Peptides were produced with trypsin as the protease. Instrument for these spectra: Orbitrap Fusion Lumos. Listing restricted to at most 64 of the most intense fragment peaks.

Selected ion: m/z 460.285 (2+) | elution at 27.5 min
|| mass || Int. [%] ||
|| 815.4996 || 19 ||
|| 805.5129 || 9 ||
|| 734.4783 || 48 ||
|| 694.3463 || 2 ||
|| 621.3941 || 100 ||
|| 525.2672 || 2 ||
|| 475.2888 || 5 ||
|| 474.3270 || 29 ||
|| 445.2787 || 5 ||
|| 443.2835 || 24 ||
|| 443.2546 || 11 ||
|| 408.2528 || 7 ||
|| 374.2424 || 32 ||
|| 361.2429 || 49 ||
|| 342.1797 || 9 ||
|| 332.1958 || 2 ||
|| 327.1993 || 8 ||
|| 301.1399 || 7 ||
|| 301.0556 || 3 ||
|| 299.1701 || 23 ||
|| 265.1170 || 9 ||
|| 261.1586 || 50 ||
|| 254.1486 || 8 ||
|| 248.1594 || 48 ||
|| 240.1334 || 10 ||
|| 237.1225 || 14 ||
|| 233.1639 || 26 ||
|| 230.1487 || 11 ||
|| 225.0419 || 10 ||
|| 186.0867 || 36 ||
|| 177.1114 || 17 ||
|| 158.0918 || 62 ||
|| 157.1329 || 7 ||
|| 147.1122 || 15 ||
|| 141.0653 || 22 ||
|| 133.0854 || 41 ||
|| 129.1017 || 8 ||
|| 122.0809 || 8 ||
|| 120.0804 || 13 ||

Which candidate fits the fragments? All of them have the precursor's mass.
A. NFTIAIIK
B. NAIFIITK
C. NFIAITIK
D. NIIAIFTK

B, namely NAIFIITK.

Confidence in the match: 99%
Interpreted peaks: 120.0804 (immonium F) | 129.1017 (y1-H2O) | 147.1122 (y1) | 158.0918 (a2) | 186.0867 (b2) | 230.1487 (y2-H2O) | 233.1639 (int IF-CO) | 248.1594 (y2) | 261.1586 (int IF) | 299.1701 (b3) | 332.1958 (int AIF) | 361.2429 (y3) | 374.2424 (int IFI) | 445.2787 (int AIFI) | 474.3270 (y4) | 475.2888 (int FIIT) | 621.3941 (y5) | 734.4783 (y6) | 805.5129 (y7)